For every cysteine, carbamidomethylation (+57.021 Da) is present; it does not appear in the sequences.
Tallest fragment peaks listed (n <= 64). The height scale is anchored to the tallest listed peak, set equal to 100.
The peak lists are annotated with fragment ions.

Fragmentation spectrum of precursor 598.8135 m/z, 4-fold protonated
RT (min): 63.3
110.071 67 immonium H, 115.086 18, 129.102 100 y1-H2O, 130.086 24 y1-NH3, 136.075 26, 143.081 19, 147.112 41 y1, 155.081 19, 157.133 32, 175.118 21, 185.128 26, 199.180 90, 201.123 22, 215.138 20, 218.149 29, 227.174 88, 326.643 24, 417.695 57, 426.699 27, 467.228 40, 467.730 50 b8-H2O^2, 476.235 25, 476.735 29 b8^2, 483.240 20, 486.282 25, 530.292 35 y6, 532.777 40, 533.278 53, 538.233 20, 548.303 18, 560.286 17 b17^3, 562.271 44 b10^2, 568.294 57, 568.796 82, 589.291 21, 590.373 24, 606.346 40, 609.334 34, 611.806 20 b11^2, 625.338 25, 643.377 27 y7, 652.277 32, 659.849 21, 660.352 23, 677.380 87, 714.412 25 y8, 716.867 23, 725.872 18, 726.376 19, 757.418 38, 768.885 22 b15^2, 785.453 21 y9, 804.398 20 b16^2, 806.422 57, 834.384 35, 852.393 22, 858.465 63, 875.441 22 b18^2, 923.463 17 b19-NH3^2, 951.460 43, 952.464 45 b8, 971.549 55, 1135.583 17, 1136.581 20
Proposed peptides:
  KVEHEISEGNVATAAAAALASAAT(-18.01)K, 0.20
  KVEHEISEGNVATAAAAALAS(-18.01)AATK, 0.15
Too few site-determining ions to place the modification firmly.
Precursor neutral mass: 2391.225 Da

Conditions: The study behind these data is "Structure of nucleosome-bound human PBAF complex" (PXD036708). The sample derives from Homo sapiens. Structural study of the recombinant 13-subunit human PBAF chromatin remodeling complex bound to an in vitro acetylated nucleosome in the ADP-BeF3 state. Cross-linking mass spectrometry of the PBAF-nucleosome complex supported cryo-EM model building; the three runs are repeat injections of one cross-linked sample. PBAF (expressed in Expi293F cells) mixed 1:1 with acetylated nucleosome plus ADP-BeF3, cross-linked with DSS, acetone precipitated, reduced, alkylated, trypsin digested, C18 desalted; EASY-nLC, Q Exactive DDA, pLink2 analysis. Sample details: strain: Expi293F; material: purified recombinant PBAF complex bound to acetylated nucleosome; treatment: DSS cross-linking with ADP-BeF3. Peptides were generated by digestion with trypsin. Instrument = Q Exactive; fragmentation = HCD.